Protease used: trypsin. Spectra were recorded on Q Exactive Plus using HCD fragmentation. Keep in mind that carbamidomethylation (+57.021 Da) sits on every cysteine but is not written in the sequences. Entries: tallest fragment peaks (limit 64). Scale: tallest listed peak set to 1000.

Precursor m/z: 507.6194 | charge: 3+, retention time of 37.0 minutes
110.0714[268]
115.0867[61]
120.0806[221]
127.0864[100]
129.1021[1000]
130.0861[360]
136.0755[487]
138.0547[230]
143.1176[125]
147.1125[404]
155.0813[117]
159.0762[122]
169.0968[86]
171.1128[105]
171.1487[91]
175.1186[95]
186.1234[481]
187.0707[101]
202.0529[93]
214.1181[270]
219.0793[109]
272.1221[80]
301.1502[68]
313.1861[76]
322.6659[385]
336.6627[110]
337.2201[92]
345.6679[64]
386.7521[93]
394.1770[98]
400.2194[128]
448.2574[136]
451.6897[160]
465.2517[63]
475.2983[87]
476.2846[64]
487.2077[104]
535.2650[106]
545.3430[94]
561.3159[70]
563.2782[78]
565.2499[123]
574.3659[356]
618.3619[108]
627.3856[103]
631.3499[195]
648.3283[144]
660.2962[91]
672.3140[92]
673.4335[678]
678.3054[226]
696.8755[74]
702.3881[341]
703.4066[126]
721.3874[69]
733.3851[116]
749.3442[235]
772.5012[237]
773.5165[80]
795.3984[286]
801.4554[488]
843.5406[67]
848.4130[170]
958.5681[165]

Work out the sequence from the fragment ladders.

A neutral mass of 1519.836 Da follows from the precursor at m/z 507.6194 with charge 3+.

y ions: C-terminus first, starting mass water plus a proton (19.018):
y1 147.1125: +128.0947 = K
y(n) 475.2983: +328.1858 = an open gap
y(n) 574.3659: +99.0676 = V
y(n) 673.4335: +99.0676 = V
y(n) 772.5012: +99.0677 = V
y(n) 843.5406: +71.0394 = A
y(n) 958.5681: +115.0275 = possibly D
Last y ion to MH+: 562.28 = an open gap

b-ion series, N-terminus onward, starting at 1.007 (a proton):
b2 186.1234: +185.1161 = possibly G + K (order not shown)
b3 301.1502: +115.0268 = D
b4 400.2194: +99.0692 = V
b5 563.2782: +163.0588 = Y
b6 678.3054: +115.0272 = possibly D
b7 749.3442: +71.0388 = A
b8 848.4130: +99.0688 = V

Sequence with mass gaps: {185.1161}DVY{115.0272}AVVV{328.1858}K.

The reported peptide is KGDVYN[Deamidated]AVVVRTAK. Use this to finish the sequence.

185.1161: KG, 185.116 by calculation
115.0272: N[Deamidated], 115.027 by calculation
328.1858: RTA, 328.186 by calculation
Calculated mass 1519.836 Da; observed 1519.836 Da.

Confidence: firm
Interpreted peaks: 129.1021 -> y(1)-18, 673.4335 -> y(6), 136.0755 -> Imm-Y, 186.1234 -> b(2), 147.1125 -> y(1), 130.0861 -> y(1)-17, 574.3659 -> y(5), 772.5012 -> y(7), 749.3442 -> b(7), 678.3054 -> b(6), 848.4130 -> b(8), 958.5681 -> y(9), 400.2194 -> b(4), 143.1176 -> internal-AV-28, 159.0762 -> internal-N[Deamidated]A-28, 171.1128 -> internal-AV, 187.0707 -> internal-N[Deamidated]A, 386.7521 -> y(7)(2+), 337.2201 -> y(6)(2+), 660.2962 -> b(6)-18, 475.2983 -> y(4), 169.0968 -> b(2)-17, 272.1221 -> internal-GDV, 563.2782 -> b(5), 696.8755 -> y(13)(2+), 561.3159 -> y(10)(2+), 301.1502 -> b(3), 843.5406 -> y(8)